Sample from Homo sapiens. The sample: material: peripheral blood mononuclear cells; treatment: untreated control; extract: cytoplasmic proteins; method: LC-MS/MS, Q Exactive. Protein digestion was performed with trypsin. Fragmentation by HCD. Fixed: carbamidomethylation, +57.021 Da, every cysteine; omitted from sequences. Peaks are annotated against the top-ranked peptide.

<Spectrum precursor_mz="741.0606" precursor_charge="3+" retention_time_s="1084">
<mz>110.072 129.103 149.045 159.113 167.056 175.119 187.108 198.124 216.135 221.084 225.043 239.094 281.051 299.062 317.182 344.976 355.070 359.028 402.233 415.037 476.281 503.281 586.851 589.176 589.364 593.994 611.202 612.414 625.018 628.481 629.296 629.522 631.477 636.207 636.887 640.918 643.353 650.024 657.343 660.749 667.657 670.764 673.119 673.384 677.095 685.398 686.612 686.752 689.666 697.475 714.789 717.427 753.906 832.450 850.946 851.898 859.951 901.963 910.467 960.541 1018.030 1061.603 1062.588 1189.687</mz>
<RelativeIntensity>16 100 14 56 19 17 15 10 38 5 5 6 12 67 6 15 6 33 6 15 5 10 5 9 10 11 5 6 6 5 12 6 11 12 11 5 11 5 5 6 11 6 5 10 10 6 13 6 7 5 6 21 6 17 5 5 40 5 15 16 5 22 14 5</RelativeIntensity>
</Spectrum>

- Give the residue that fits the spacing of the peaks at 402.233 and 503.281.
  Subtraction gives 101.048, which matches the residue mass of threonine (T) (101.048).

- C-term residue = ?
  Arginine, R.

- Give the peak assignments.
  y1 at 175.119; y4 at 476.281; y5 at 589.364; y6 at 717.427; y7 at 832.450; y8 at 960.541; y9 at 1061.603; y10 at 1189.687; y13^2+ at 753.906; y15^2+ at 859.951; y16^2+ at 910.467; y18^2+ at 1018.030; b2 at 187.108; b4 at 402.233; b5 at 503.281; y15-18^2+ at 850.946; y16-17^2+ at 901.963; a2 at 159.113; internal-SKT at 317.182

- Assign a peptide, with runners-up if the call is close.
  SVSKTPDESTKTKDQILTSR - very high

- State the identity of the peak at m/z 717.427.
  You are looking at y6 at m/z 717.427, which corresponds to the last 6 residues (QILTSR), charge 1+.

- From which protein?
  Ankyrin repeat and LEM domain-containing protein 2 (ANKLE2, Q86XL3), residues 747 to 766.

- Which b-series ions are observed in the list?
  b2, b4 and b5.